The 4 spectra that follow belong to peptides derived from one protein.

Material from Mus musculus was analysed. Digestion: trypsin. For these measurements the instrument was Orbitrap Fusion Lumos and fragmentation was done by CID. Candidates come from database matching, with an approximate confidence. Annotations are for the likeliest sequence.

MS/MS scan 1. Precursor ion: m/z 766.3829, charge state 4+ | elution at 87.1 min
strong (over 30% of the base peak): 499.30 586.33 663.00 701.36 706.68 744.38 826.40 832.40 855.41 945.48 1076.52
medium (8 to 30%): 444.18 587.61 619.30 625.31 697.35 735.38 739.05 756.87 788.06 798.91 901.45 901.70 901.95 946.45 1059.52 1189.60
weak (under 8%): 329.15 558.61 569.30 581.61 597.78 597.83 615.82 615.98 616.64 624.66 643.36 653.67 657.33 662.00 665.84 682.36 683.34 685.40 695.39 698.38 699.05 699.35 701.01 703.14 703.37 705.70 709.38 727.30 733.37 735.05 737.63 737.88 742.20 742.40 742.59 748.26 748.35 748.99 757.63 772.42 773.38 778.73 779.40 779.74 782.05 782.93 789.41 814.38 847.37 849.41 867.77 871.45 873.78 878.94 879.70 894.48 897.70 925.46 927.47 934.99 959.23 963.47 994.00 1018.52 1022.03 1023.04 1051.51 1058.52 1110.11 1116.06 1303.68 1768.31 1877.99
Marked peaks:
499.30 y4
586.33 y5
701.36 y6
832.40 y7
945.48 y8
1076.52 y9
1189.60 y10
934.99 y16(2+)
662.00 y17(3+)
873.78 y23(3+)
737.63 y26(4+)
329.15 b3
444.18 b4
727.30 b7
597.78 b11(2+)
773.38 b14(2+)
558.61 b15(3+)
587.61 b16(3+)
625.31 b17(3+)
994.00 b18(2+)
663.00 b18(3+)
1059.52 b19(2+)
706.68 b19(3+)
1116.06 b20(2+)
744.38 b20(3+)
788.06 b21(3+)
826.40 b22(3+)
855.41 b23(3+)
925.46 b25(3+)
963.47 b26(3+)
569.30 y5-NH3
683.34 y6-H2O
814.38 y7-H2O
927.47 y8-H2O
737.88 y26(4+)+i
Proposed sequence: N(deam)GRDPGEVRPDITHQSLLMLMDSPLNR
P(correct): 0.98

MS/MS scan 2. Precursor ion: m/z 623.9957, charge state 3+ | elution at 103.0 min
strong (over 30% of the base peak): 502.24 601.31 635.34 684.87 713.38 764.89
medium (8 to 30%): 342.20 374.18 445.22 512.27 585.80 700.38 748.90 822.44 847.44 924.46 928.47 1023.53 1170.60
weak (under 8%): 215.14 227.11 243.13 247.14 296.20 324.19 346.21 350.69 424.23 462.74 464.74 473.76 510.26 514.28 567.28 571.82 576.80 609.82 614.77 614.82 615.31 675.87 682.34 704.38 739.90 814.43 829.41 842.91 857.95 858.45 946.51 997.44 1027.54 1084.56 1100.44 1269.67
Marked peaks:
227.11 y2
374.18 y3
445.22 y4
502.24 y5
601.31 y6
700.38 y7
350.69 y7(2+)
847.44 y8
424.23 y8(2+)
946.51 y9
473.76 y9(2+)
571.82 y11(2+)
764.89 y15(2+)
510.26 y15(3+)
814.43 y16(2+)
243.13 b2
342.20 b3
924.46 b9
1023.53 b10
1170.60 b11
1269.67 b12
324.19 b3-H2O
215.14 a2
247.14 int VF
296.20 int PVV
346.21 int VVF
Proposed sequence: ELVPSSDPVVFVVGAFAH
P(correct): 0.99

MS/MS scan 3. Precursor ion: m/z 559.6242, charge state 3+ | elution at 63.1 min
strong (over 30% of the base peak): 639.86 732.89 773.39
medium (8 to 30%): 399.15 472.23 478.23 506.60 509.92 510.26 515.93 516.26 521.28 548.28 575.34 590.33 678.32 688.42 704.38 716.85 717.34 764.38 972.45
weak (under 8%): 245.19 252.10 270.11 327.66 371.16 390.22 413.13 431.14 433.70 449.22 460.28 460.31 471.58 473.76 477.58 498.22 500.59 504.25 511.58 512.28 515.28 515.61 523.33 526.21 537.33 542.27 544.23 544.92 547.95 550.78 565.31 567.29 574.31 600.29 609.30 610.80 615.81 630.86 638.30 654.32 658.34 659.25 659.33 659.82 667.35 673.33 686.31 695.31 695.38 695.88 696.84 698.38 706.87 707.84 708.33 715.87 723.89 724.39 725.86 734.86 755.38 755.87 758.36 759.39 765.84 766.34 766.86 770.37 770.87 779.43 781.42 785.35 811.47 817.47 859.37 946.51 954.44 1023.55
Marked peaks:
245.19 y2
460.28 y4
698.38 y6
811.47 y7
1023.55 y9
512.28 y9(2+)
590.33 y10(2+)
639.86 y11(2+)
704.38 y12(2+)
732.89 y13(2+)
781.42 y14(2+)
521.28 y14(3+)
270.11 b3
399.15 b4
498.22 b5
654.32 b6
327.66 b6(2+)
433.70 b8(2+)
609.30 b11(2+)
673.33 b12(2+)
716.85 b13(2+)
773.39 b14(2+)
630.86 y11-H2O(2+)
695.38 y12-H2O(2+)
723.89 y13-H2O(2+)
252.10 b3-H2O
600.29 b11-H2O(2+)
707.84 b13-H2O(2+)
708.33 b13-NH3(2+)
764.38 b14-H2O(2+)
371.16 a4
695.88 y12-H2O(2+)+i
724.39 y13-H2O(2+)+i
Proposed sequence: DPGEVRPDITHQSLL
P(correct): 0.99

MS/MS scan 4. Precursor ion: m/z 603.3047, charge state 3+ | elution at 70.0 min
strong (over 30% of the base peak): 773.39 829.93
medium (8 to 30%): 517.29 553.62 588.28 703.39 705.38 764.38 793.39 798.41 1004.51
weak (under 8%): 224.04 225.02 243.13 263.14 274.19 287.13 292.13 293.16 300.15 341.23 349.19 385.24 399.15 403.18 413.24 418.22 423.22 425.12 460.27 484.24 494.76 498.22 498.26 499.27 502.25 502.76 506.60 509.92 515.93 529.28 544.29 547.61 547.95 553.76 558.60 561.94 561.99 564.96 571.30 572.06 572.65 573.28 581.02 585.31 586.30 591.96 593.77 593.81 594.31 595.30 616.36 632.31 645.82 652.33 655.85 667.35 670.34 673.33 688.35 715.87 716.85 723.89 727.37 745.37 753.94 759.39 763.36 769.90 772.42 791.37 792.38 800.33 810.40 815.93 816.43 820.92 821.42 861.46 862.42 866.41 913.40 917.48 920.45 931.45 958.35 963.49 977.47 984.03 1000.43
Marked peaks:
263.14 y2
655.85 y11(2+)
705.38 y12(2+)
769.90 y13(2+)
798.41 y14(2+)
564.96 y15(3+)
399.15 b4
498.22 b5
866.41 b8
673.33 b12(2+)
716.85 b13(2+)
773.39 b14(2+)
829.93 b15(2+)
764.38 b14-H2O(2+)
820.92 b15-H2O(2+)
821.42 b15-NH3(2+)
Proposed sequence: DPGEVRPDITHQSLLM
P(correct): 0.99

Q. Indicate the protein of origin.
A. Ribosomal RNA small subunit methyltransferase NEP1 (Emg1, O35130).

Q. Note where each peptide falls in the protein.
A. NGRDPGEVRPDITHQSLLMLMDSPLNR (76-102), DPGEVRPDITHQSLL (79-93), DPGEVRPDITHQSLLM (79-94), ELVPSSDPVVFVVGAFAH (188-205).

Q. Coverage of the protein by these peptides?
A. 18% coverage, from 45 of 244 residues.